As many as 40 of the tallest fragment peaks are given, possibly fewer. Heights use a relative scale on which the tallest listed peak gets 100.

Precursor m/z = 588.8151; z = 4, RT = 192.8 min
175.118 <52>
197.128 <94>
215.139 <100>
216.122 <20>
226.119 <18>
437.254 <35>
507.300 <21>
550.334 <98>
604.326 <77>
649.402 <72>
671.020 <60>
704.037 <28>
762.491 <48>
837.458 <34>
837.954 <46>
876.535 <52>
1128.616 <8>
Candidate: EIVAEHGFELVDHNLVLYVR
Certainty: confident
Other candidates: none found
PTMs: none | Monoisotopic mass: 2351.2274 Da | Explained intensity: 85% | Backbone bonds with an ion: 12 of 19 | Protein: Ferric uptake regulation protein (fur, Q52083) | Residues: 112-131 | Species: Pseudomonas putida | Observed mass: 2351.231 Da | Order not shown by the fragments: E1-I2, A4-E5, G7-V11, Y18-V19
Ion assignments:
mz,ion
175.118,y_1
215.139,a_2
437.254,y_3
507.300,y_8^2
550.334,y_4
604.326,y_15^3
649.402,y_5
671.020,y_17^3
704.037,y_18^3
762.491,y_6
837.458,y_14^2
837.954,y_14^2 M+1
876.535,y_7
1128.616,y_9

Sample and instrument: The specimen is from Pseudomonas putida KT2440. The sample: strain: PaW85 (KT2440 isogenic); material: whole cells; genotype: rluA deletion; medium: M9 glucose + casamino acids; time: mid-log phase. The sample was digested using trypsin. The spectra were recorded on LTQ Orbitrap XL.